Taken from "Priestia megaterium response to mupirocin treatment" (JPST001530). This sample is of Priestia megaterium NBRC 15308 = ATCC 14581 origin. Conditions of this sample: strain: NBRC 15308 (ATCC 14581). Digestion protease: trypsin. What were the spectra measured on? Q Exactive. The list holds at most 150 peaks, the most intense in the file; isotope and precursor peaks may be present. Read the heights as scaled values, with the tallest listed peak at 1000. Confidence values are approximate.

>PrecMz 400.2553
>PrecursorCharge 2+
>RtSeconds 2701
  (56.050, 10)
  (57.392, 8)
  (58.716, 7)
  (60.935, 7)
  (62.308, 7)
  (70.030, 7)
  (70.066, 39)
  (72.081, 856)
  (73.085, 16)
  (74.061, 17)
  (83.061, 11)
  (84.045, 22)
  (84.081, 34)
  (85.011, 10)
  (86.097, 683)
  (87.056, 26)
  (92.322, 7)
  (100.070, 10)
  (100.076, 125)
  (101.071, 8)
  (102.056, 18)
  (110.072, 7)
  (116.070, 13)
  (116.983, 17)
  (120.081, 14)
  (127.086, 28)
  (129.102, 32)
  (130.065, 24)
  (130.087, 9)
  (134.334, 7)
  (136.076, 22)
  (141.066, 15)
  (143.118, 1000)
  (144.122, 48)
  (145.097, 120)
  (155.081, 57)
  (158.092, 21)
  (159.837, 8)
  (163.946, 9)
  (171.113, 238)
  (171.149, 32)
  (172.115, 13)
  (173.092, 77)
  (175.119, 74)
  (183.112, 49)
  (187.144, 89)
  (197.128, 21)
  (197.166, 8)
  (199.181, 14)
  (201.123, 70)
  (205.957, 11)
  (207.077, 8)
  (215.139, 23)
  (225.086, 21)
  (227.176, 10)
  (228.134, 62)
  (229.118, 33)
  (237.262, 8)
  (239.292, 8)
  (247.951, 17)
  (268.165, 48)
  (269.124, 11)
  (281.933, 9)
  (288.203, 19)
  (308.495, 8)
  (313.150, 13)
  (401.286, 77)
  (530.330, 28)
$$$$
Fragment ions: 175.12 = y1, 288.20 = y2, 530.33 = y4, 171.11 = b2, 158.09 = y1-17, 143.12 = a2, 199.18 = int LL-28, 201.12 = int VE-28, 227.18 = int LL, 229.12 = int VE, 72.08 = V immonium, 84.05 = E-18 immonium, 86.10 = L/I immonium, 102.06 = E immonium, 73.09 = V immonium 13C, 144.12 = a2 13C, 172.12 = b2 13C
Rank 1: AVVELLR (confidence 0.80)